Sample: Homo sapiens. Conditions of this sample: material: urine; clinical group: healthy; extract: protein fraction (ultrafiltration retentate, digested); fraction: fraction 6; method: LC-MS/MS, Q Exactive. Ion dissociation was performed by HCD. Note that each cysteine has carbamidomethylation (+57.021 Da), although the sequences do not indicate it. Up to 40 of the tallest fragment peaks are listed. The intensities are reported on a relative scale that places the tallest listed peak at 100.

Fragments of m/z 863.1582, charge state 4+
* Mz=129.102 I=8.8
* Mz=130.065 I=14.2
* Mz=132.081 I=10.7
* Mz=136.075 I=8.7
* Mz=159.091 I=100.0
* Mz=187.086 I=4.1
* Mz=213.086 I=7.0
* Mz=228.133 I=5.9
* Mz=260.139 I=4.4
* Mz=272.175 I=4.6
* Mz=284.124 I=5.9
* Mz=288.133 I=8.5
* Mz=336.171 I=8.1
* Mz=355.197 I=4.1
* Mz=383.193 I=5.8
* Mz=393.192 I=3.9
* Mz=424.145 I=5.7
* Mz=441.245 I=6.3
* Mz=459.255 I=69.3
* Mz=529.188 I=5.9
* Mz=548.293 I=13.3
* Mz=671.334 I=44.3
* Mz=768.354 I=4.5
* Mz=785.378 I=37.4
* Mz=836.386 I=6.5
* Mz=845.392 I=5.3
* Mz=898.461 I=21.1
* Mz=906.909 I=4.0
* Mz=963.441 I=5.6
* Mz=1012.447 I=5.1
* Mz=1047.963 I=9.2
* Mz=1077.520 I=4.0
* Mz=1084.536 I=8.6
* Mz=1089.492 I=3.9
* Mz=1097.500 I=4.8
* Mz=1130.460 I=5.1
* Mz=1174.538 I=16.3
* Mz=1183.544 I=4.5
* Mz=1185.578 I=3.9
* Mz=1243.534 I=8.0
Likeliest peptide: [Gln->pyro-Glu]-QADSGSSEEKQLYNKYPDAVATWLNPDPSQK (0.90)
Chemical formula: C151H225N39O54
Mass error: -0.6 ppm
Matched intensity: 84%
Source protein: Osteopontin (SPP1, P10451)
Protein positions: 21-51
Organism: Homo sapiens
Observed mass: 3448.604 Da
Fragment ions:
* Mz=129.102 I=8.8 label=y1-18
* Mz=130.065 I=14.2 label=unknown
* Mz=132.081 I=10.7 label=unknown
* Mz=136.075 I=8.7 label=imm. Y
* Mz=159.091 I=100.0 label=imm. W
* Mz=187.086 I=4.1 label=unknown
* Mz=213.086 I=7.0 label=internal PD
* Mz=228.133 I=5.9 label=internal LN
* Mz=260.139 I=4.4 label=internal TW-28
* Mz=272.175 I=4.6 label=unknown
* Mz=284.124 I=5.9 label=internal PDA
* Mz=288.133 I=8.5 label=internal TW
* Mz=336.171 I=8.1 label=y6(2+)
* Mz=355.197 I=4.1 label=unknown
* Mz=383.193 I=5.8 label=internal PDAV
* Mz=393.192 I=3.9 label=y7(2+)
* Mz=424.145 I=5.7 label=b5-18
* Mz=441.245 I=6.3 label=y4-18
* Mz=459.255 I=69.3 label=y4
* Mz=529.188 I=5.9 label=b6
* Mz=548.293 I=13.3 label=unknown
* Mz=671.334 I=44.3 label=y6
* Mz=768.354 I=4.5 label=y7-17
* Mz=785.378 I=37.4 label=y7
* Mz=836.386 I=6.5 label=unknown
* Mz=845.392 I=5.3 label=unknown
* Mz=898.461 I=21.1 label=y8
* Mz=906.909 I=4.0 label=unknown
* Mz=963.441 I=5.6 label=unknown
* Mz=1012.447 I=5.1 label=b18(2+)
* Mz=1047.963 I=9.2 label=b19(2+)
* Mz=1077.520 I=4.0 label=unknown
* Mz=1084.536 I=8.6 label=y9
* Mz=1089.492 I=3.9 label=unknown
* Mz=1097.500 I=4.8 label=b20(2+)
* Mz=1130.460 I=5.1 label=b11
* Mz=1174.538 I=16.3 label=b22-18(2+)
* Mz=1183.544 I=4.5 label=b22(2+)
* Mz=1185.578 I=3.9 label=y10
* Mz=1243.534 I=8.0 label=b12